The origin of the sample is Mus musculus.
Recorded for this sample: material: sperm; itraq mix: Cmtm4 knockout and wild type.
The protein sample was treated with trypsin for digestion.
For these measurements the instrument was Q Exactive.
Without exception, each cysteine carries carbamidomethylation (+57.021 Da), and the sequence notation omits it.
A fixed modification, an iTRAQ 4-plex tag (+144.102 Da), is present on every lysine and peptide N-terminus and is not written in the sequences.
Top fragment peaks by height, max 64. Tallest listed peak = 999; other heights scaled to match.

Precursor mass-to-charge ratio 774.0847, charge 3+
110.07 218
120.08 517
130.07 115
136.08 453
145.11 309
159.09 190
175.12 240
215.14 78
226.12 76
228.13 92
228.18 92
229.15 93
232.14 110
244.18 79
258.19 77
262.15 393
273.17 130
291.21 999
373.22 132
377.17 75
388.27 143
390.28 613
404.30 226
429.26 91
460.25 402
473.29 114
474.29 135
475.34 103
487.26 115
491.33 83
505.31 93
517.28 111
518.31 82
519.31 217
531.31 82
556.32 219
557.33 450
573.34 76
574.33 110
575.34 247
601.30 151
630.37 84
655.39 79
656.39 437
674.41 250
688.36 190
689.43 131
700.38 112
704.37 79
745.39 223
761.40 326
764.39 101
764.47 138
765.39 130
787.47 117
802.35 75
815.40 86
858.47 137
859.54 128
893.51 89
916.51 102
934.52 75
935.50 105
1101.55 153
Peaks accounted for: 291.21 -> y_1 +K, 404.30 -> y_2 +I, 475.34 -> y_3 +A, 893.51 -> y_7, 244.18 -> b_1 +V, 373.22 -> b_2 +E, 704.37 -> b_5 +PSF, 761.40 -> b_6 +G, 1101.55 -> b_9 +PWG, 120.08 -> imm F, 159.09 -> imm W, 145.11 -> intact tag
First choice: VEPSFGPWGVVQESTTAIK
Confidence in the match: 95%
Calculated mass: 2319.2354 Da; Precursor mass error: -1.4 ppm; Explained intensity: 27%; Backbone bonds with an ion: 9 of 18; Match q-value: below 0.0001; Protein match: Cilia- and flagella-associated protein 70 (Cfap70, D3YVL2); Species: Mus musculus